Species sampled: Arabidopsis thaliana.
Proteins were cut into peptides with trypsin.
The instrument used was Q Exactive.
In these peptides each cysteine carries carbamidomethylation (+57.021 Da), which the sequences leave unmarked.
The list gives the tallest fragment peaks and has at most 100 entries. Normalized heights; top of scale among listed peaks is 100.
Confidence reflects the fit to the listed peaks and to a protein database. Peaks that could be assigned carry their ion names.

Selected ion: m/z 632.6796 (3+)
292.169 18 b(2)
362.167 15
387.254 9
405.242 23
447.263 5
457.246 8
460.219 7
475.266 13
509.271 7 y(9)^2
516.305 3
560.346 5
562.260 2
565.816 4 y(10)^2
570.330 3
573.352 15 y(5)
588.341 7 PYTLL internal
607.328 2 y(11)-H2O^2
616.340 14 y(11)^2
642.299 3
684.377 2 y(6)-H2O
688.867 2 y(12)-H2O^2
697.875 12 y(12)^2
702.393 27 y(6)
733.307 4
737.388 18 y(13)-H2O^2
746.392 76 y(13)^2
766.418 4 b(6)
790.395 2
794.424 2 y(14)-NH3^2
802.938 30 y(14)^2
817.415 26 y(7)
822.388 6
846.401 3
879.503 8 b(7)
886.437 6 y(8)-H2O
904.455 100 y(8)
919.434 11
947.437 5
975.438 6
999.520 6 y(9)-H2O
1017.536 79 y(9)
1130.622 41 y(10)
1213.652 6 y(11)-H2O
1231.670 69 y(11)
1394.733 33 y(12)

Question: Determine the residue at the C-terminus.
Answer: Arginine, symbol R.

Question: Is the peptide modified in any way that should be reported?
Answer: No modification to report.

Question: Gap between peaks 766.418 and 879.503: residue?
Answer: The interval measures 113.085 and matches leucine or isoleucine (L/I), residue mass 113.084.

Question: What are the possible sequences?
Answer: YKLPYTLLSDEGNKVR, probability 99%

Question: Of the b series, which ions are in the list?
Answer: b2, b6 and b7.